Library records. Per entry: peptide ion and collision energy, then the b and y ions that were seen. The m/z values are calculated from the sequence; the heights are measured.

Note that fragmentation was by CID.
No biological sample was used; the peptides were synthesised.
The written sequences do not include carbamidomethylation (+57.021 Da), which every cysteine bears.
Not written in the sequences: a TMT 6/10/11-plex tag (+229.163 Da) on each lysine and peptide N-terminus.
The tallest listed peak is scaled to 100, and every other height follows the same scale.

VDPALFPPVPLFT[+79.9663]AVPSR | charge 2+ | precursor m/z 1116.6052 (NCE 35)
peak(359.2037, 2) = y3
peak(444.2656, 8) = b2
peak(529.3093, 2) = y5
peak(612.3555, 2) = b4
peak(725.4395, 4) = b5
peak(872.5079, 11) = b6
peak(894.9761, 2) = y16^2+
peak(969.5607, 2) = b7
peak(1066.6134, 4) = b8
peak(1067.5286, 100) = y9
peak(1165.6819, 3) = b9
peak(1166.5969, 2) = y10
peak(1262.7346, 7) = b10
peak(1263.6497, 4) = y11
peak(1360.7025, 5) = y12
peak(1691.8921, 4) = y15
peak(1788.9448, 3) = y16
peak(1874.0066, 2) = b15

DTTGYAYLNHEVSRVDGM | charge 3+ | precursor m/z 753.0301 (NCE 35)
peak(345.1971, 14) = b1
peak(421.1751, 2) = y4
peak(446.2448, 2) = b2
peak(515.2427, 28) = y9^2+
peak(547.2925, 7) = b3
peak(572.2642, 14) = y10^2+
peak(577.2762, 14) = y5
peak(604.3140, 23) = b4
peak(628.8062, 14) = y11^2+
peak(664.3083, 49) = y6
peak(683.3354, 44) = b10^2+
peak(710.3379, 26) = y12^2+
peak(763.3767, 65) = y7
peak(767.3773, 37) = b5
peak(797.3910, 30) = b12^2+
peak(827.3881, 2) = y14^2+
peak(838.4144, 100) = b6
peak(840.9070, 12) = b13^2+
peak(855.8989, 5) = y15^2+
peak(892.4193, 72) = y8
peak(906.4227, 5) = y16^2+
peak(918.9575, 7) = b14^2+
peak(956.9465, 12) = y17^2+
peak(968.4918, 7) = b15^2+
peak(1001.4777, 70) = b7
peak(1026.0052, 5) = b16^2+
peak(1029.4781, 44) = y9
peak(1054.5160, 7) = b17^2+
peak(1114.5618, 35) = b8
peak(1143.5211, 42) = y10
peak(1228.6047, 44) = b9
peak(1256.6052, 9) = y11
peak(1419.6686, 2) = y12

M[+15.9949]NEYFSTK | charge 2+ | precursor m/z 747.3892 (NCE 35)
peak(356.2156, 5) = y4^2+
peak(376.2757, 52) = y1
peak(377.2056, 23) = b1
peak(477.3234, 23) = y2
peak(491.2485, 10) = b2
peak(502.2685, 1) = y6^2+
peak(564.3555, 67) = y3
peak(620.2911, 51) = b3
peak(711.4238, 60) = y4
peak(783.3544, 33) = b4
peak(874.4872, 100) = y5
peak(930.4229, 20) = b5
peak(1003.5298, 28) = y6
peak(1017.4549, 13) = b6
peak(1117.5728, 58) = y7
peak(1118.5026, 42) = b7

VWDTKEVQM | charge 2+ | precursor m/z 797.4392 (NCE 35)
peak(329.2386, 16) = b1
peak(377.1853, 1) = y3
peak(515.3179, 6) = b2
peak(540.2839, 1) = y7^2+
peak(544.8289, 10) = b5^2+
peak(609.3502, 44) = b6^2+
peak(630.3448, 80) = b3
peak(658.8843, 63) = b7^2+
peak(722.9136, 100) = b8^2+
peak(731.3926, 26) = b4
peak(863.4858, 6) = y5
peak(964.5335, 74) = y6
peak(1079.5604, 12) = y7
peak(1088.6505, 2) = b5
peak(1217.6930, 4) = b6
peak(1265.6398, 32) = y8
peak(1316.7615, 7) = b7

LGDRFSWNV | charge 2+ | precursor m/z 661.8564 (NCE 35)
peak(232.1292, 2) = y2
peak(336.2055, 4) = b4^2+
peak(343.2543, 8) = b1
peak(400.2757, 4) = b2
peak(418.2085, 4) = y3
peak(453.2558, 5) = b6^2+
peak(462.2221, 1) = y7^2+
peak(490.7329, 2) = y8^2+
peak(505.2405, 2) = y4
peak(515.3027, 35) = b3
peak(546.2954, 10) = b7^2+
peak(603.3169, 100) = b8^2+
peak(652.3090, 29) = y5
peak(671.4038, 1) = b4
peak(808.4100, 30) = y6
peak(818.4722, 2) = b5
peak(905.5042, 2) = b6
peak(980.4584, 10) = y8
peak(1091.5835, 2) = b7